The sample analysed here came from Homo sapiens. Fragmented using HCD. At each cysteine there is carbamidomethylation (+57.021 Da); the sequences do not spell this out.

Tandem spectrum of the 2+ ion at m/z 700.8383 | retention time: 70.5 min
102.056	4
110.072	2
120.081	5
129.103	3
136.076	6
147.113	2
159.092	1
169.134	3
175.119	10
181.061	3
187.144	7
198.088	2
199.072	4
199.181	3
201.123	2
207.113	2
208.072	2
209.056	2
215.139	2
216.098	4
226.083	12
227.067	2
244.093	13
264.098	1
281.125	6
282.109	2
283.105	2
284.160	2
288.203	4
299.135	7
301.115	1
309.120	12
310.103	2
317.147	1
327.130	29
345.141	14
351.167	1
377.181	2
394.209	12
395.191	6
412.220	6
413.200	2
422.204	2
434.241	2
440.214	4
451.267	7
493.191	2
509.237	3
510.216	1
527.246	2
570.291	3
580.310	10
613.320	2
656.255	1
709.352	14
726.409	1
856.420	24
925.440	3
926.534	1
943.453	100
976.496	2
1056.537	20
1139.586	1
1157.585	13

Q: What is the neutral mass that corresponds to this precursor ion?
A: 1399.662 Da. Working: subtract the proton mass 1.00728 from the m/z, then multiply by 2.

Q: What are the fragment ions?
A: 175.119 = y1 +R, 288.203 = y2 +I, 451.267 = y3 +Y, 580.310 = y4 +E, 709.352 = y5 +E, 856.420 = y6 +F, 943.453 = y7 +S, 1056.537 = y8 +I, 1157.585 = y9 +T, 244.093 = b2 +EN, 345.141 = b3 +T, 434.241 = y3-17, 925.440 = y7-18, 570.291 = y9-18^2, 226.083 = b2-18, 227.067 = b2-17, 327.130 = b3-18, 440.214 = b4-18, 527.246 = b5-18, 102.056 = a1, 216.098 = a2, 317.147 = a3, 187.144 = int(TI-28), 201.123 = int(IS), 215.139 = int(TI), 493.191 = int(SFEE), 120.081 = immonium F, 136.076 = immonium Y

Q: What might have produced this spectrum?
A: ENTISFEEYIR [0.99]

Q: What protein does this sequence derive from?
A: Transcriptional regulator QRICH1 (QRICH1, Q2TAL8), residues 6 to 16.